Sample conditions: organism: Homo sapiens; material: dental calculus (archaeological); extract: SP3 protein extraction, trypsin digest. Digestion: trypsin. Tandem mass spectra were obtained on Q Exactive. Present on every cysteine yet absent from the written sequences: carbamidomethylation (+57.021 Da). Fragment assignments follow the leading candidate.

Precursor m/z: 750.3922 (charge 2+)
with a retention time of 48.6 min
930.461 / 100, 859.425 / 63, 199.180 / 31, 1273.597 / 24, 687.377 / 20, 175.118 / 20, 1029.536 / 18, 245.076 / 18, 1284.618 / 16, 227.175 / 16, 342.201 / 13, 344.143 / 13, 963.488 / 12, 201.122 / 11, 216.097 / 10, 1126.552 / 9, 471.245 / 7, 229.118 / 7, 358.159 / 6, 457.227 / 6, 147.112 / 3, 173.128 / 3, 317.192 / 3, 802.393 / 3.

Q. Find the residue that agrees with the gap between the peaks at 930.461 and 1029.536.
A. The match is valine (V): gap 99.075, residue mass 99.068.

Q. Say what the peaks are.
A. y1 +R (175.118) | y3 +AA (317.192) | y7 (687.377) | y9 +GD (859.425) | y10 +A (930.461) | y11 +V (1029.536) | y13 +DE (1273.597) | b2 +LL (227.175) | b3 +D (342.201) | b4 +E (471.245) | a2 (199.180) | internal-LD-28 (201.122) | internal-LD (229.118) | internal-DE (245.076) | internal-DEV (344.143) | internal-LDE (358.159) | internal-LDEV (457.227)

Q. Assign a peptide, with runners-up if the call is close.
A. LLDEVAGDAEAVAAR
Reliability: secure

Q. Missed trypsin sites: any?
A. No, none.

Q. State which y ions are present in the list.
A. y1, y3, y7, y9, y10, y11 and y13.

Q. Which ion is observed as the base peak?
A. The annotation at m/z 930.461 is y10, which stands for the last 10 residues (AGDAEAVAAR), charge 1+.